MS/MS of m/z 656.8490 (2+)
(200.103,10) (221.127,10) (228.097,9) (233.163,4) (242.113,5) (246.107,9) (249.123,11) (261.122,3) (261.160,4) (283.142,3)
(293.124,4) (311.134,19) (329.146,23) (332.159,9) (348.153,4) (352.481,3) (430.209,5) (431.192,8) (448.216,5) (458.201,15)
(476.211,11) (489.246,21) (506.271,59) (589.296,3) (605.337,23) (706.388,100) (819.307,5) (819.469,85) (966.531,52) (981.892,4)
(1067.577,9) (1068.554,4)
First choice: SGTTFITVPYAR [secure]
Modified residues: none; Molecular formula: C60H93N15O18; Mass error: +0.9 ppm; Bond coverage: 6 of 11; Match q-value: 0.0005; Residues the ladder does not order: S1-T3, P9-R12
Peak labels: 221.13 -> internal-TF-CO, 228.10 -> b3-H2O+, 233.16 -> internal-FI-CO, 246.11 -> b3+, 249.12 -> internal-TF, 261.12 -> internal-PY, 261.16 -> internal-FI, 329.15 -> b4-H2O+, 332.16 -> internal-PYA, 476.21 -> b5-H2O+, 489.25 -> y4-NH3+, 506.27 -> y4+, 589.30 -> b6-H2O+, 605.34 -> y5+, 706.39 -> y6+, 819.47 -> y7+, 966.53 -> y8+, 1067.58 -> y9+

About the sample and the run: The study covers Synechococcus sp. and Picosynechococcus sp. PCC 7002. Protease: trypsin. Instrument used: Q Exactive HF-X. Peaks come from MaxQuant's processed lists, in which most multiply charged fragments are given as 1+.